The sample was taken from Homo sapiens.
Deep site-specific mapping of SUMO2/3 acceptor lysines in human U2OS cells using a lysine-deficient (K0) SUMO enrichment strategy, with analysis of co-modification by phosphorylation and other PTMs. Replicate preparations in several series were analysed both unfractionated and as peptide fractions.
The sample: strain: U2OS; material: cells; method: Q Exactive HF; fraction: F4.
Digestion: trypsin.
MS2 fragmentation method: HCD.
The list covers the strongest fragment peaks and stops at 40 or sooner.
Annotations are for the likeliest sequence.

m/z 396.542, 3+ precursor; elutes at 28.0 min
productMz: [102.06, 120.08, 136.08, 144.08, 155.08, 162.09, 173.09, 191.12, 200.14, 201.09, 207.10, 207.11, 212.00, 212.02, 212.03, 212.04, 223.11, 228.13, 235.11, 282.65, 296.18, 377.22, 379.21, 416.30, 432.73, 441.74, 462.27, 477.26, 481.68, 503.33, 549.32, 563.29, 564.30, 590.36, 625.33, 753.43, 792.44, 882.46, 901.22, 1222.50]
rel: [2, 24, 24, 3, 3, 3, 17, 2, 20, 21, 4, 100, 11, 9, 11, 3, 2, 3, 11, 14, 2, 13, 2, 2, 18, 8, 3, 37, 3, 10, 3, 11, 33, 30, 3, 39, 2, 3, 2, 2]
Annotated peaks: y3 +LRK (416.30); y4 +S (503.33); y5 +S (590.36); y6 +Y (753.43); y6++ (377.22); y7 +E (882.46); y7++ (441.74); y8++ +A (477.26); b2 +SF (235.11); y3-NH3++ (200.14); y7-H2O++ (432.73); a2 (207.11); AE-CO internal (173.09); AE internal (201.09); imm(E) (102.06); imm(F) (120.08); imm(Y) (136.08)
Best hit: SFAEYSSLRK, high
Elemental formula: C53H82N14O17
Explained intensity: 74%
Bonds covered: 6 of 9
Protein: Zinc finger protein 410 (ZNF410, Q86VK4)
Observed mass: 1186.604 Da